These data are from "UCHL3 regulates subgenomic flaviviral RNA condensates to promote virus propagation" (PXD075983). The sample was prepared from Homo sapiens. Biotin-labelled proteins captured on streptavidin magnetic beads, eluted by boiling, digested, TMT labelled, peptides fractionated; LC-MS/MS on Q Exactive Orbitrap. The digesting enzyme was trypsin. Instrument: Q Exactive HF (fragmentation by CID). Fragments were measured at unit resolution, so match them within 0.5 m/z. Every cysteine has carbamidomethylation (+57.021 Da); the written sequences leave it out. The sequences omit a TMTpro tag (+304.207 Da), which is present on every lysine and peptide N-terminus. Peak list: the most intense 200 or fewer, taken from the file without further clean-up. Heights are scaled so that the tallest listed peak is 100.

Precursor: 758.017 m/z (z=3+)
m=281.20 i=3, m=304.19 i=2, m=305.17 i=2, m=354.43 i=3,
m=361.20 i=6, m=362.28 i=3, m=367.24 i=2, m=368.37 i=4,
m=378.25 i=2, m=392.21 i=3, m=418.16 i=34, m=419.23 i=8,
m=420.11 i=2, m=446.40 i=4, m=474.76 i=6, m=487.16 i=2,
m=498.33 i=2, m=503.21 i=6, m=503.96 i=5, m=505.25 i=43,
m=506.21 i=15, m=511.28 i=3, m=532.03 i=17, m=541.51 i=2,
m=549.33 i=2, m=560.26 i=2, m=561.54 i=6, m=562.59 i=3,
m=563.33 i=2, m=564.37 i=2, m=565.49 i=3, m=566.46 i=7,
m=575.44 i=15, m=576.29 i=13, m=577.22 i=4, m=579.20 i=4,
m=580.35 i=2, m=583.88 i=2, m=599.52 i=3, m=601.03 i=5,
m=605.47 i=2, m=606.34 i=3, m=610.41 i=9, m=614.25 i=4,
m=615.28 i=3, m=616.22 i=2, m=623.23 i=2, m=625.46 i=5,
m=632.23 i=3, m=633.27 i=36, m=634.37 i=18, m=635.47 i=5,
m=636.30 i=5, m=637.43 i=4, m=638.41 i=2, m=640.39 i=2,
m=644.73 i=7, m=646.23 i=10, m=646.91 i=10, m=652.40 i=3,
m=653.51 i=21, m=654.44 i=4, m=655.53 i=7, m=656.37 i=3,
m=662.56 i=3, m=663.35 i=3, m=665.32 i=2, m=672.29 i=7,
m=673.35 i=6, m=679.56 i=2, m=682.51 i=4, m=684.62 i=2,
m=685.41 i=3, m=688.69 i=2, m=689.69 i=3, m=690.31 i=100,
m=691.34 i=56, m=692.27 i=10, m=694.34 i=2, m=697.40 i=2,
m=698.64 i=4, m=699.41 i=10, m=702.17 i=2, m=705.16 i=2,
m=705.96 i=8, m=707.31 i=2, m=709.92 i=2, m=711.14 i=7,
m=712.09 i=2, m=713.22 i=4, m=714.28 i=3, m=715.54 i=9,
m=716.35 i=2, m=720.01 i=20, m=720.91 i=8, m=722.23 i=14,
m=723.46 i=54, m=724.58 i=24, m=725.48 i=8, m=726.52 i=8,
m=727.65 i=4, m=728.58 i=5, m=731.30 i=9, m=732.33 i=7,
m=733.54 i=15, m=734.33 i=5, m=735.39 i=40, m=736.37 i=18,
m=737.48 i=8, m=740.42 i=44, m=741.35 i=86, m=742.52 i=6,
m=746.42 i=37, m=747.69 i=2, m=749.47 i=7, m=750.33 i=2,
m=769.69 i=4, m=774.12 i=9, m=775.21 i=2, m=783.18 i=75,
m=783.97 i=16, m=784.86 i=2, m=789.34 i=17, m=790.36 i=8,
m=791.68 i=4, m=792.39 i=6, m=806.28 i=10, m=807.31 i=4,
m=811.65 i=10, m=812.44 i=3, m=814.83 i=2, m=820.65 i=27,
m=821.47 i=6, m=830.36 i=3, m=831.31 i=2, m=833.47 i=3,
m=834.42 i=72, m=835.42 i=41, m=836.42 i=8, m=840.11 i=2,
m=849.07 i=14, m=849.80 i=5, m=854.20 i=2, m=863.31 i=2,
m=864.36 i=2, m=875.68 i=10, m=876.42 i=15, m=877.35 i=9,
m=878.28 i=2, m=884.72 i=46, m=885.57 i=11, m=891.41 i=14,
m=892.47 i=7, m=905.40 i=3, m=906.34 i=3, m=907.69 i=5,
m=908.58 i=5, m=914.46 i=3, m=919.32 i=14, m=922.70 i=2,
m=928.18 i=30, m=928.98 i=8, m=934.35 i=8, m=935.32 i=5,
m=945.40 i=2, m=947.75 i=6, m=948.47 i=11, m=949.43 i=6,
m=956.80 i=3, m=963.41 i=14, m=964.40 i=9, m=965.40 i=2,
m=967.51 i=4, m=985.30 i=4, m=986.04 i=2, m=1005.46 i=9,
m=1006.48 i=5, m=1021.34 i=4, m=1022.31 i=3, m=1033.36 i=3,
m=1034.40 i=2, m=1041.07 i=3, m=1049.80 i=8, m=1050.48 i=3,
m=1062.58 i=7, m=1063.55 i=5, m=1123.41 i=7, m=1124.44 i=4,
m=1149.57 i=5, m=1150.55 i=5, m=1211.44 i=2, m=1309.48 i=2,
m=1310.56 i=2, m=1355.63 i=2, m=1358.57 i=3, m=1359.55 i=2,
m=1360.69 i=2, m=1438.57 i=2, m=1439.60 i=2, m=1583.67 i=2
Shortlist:
1. GGCGVVGGGGSCSSVGGASGGER [99%]
PTMs: only the fixed ones; Monoisotopic mass: 2271.0293 Da; Backbone bonds with an ion: 18 of 22; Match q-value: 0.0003; Source protein: Zinc finger protein 609 (ZNF609, O15014); Location: 1327-1349; Residues the ladder does not order: G1-C3, G21-R23
Ion assignments:
361.20 y(3)+
418.16 y(4)+
505.25 y(5)+
576.29 y(6)+
633.27 y(7)+
690.31 y(8)+
789.34 y(9)+
876.42 y(10)+
963.41 y(11)+
1123.41 y(12)+
1438.57 y(17)+
720.01 y(17)++
579.20 b(3)+
636.30 b(4)+
735.39 b(5)+
834.42 b(6)+
891.41 b(7)+
948.47 b(8)+
1005.46 b(9)+
1062.58 b(10)+
1149.57 b(11)+
575.44 b(11)++
1309.48 b(12)+
820.65 b(16)++
849.07 b(17)++
884.72 b(18)++
928.18 b(19)++
487.16 y(5)-H2O+
672.29 y(8)-H2O+
646.23 b(12)-H2O++
733.54 b(14)-H2O++
783.18 b(15)-H2O++
875.68 b(18)-H2O++
506.21 y(5)+ iso1
577.22 y(6)+ iso1
736.37 b(5)+ iso1
790.36 y(9)+ iso1
835.42 b(6)+ iso1
877.35 y(10)+ iso1
892.47 b(7)+ iso1
949.43 b(8)+ iso1
964.40 y(11)+ iso1
1006.48 b(9)+ iso1
1063.55 b(10)+ iso1
1124.44 y(12)+ iso1
1150.55 b(11)+ iso1
1439.60 y(17)+ iso1